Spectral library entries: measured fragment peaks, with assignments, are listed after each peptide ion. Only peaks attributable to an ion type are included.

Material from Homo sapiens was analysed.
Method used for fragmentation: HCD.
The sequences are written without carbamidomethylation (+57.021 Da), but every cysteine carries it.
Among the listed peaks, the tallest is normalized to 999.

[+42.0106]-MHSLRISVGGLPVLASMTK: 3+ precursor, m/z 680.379
{110.072, 233} immonium H
{129.103, 58} y1-H2O
{169.134, 151} PV-CO internal
{197.129, 161} PV internal
{230.150, 34} y2-H2O
{248.162, 70} y2
{310.214, 32} LPV internal
{311.118, 69} b2
{334.172, 41} b5^2
{379.201, 52} y3
{390.714, 43} b6^2
{423.743, 466} y8^2
{434.230, 122} b7^2
{466.231, 66} y4
{474.759, 47} b8-H2O^2
{512.278, 136} b9^2
{531.781, 37} b10-H2O^2
{537.267, 64} y5
{540.788, 536} b10^2
{597.329, 202} b11^2
{622.692, 225} y18^3
{623.026, 313} y18^3 iso1
{645.857, 63} b12^2
{650.357, 346} y6
{674.377, 148} prec-H2O^3
{695.388, 76} b13^2
{821.501, 43} y16^2
{846.479, 999} y8
{865.006, 302} y17^2
{865.505, 364} y17^2 iso1
{1080.559, 410} b10
{1165.655, 171} a11
{1193.649, 354} b11
ID confidence: 99%

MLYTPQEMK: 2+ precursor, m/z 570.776
{101.072, 28} immonium Q
{104.053, 245} immonium M
{129.103, 170} y1-H2O
{130.086, 50} y1-NH3
{136.076, 216} immonium Y
{147.113, 84} y1
{217.137, 999} a2
{226.118, 69} PQ internal
{237.124, 55} YT-CO internal
{245.132, 267} b2
{265.118, 65} YT internal
{278.153, 48} y2
{316.657, 26} y5^2
{355.161, 120} PQE internal
{378.201, 18} LYT internal
{389.188, 37} y3-H2O
{407.195, 61} y3
{456.209, 30} TPQE internal
{486.200, 50} PQEM internal
{518.231, 22} y4-NH3
{535.256, 34} y4
{632.307, 615} y5
{715.344, 24} y6-H2O
{733.354, 230} y6
{878.408, 81} y7-H2O
{896.418, 487} y7
{1009.505, 84} y8
ID confidence: 99%

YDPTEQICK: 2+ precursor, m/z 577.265
{129.102, 134} y1-H2O
{130.086, 35} y1-NH3
{133.043, 131} immonium C(cam)
{136.076, 999} immonium Y
{147.113, 106} y1
{171.113, 193} PT-CO internal
{181.097, 29} PT-H2O internal
{199.108, 149} PT internal
{213.086, 30} DP internal
{251.102, 313} a2
{258.107, 30} EQ internal
{279.098, 180} b2
{289.130, 26} y2-H2O
{307.143, 302} y2
{310.139, 51} PTE-H2O internal
{328.150, 41} PTE internal
{420.227, 132} y3
{438.218, 767} y7^2
{456.212, 184} PTEQ internal
{531.265, 40} y4-NH3
{548.283, 116} y4
{569.292, 87} PTEQI internal
{677.329, 253} y5
{778.376, 363} y6
{875.429, 449} y7
{990.449, 49} y8
ID confidence: 99%